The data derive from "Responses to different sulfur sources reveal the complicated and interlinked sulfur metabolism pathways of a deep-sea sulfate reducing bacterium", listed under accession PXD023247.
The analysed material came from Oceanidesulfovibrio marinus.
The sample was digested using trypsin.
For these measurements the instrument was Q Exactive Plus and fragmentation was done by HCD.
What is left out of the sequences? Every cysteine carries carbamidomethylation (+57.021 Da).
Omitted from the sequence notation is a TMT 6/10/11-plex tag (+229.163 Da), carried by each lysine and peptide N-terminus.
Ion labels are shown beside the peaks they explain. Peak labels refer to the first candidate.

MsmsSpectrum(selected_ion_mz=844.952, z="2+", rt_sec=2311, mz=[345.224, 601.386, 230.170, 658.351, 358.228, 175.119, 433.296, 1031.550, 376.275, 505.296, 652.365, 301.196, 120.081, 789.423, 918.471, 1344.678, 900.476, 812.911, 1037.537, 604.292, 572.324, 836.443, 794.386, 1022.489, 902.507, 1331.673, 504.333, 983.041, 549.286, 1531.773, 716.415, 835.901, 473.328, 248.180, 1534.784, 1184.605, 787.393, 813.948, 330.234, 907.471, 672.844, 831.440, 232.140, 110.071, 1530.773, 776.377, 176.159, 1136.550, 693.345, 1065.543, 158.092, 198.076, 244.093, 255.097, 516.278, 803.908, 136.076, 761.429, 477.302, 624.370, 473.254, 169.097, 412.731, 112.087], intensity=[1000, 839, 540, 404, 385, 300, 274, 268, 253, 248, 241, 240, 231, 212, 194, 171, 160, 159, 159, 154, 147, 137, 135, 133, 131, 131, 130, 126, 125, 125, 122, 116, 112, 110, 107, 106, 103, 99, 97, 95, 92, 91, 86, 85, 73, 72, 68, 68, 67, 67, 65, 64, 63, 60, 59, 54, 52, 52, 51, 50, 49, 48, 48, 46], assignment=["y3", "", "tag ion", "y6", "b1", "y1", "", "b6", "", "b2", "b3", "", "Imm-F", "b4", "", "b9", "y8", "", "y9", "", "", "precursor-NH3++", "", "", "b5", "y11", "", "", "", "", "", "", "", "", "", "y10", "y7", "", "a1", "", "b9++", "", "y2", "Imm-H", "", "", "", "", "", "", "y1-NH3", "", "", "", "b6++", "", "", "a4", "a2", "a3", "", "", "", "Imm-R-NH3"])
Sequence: QFFHLEPTDIGR
ID confidence: 99%
PTMs: only the fixed ones; Chemical formula: C75[13C]4H118N19[15N]O21; Calculated mass: 1687.8885 Da; Matched intensity: 54%; Backbone bonds with an ion: 9 of 11; Precursor neutral mass: 1687.889 Da